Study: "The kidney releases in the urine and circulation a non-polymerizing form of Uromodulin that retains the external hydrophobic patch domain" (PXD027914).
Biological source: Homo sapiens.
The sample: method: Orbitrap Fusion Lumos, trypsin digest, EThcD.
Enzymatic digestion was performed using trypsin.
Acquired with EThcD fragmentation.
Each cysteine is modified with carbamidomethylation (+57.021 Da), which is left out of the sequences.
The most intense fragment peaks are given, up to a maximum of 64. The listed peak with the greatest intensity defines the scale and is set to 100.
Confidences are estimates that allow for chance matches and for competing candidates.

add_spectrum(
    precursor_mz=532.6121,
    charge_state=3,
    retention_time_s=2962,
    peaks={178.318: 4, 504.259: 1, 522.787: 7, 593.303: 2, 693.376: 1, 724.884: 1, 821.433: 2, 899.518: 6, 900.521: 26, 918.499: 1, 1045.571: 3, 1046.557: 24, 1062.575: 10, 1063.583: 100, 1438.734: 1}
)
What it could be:
1. M(ox)GPKGEPGDPVNLLR 60%
Neutral mass: 1594.814 Da
Fragment matches:
504.259: c5
724.884: y14^2
1438.734: c14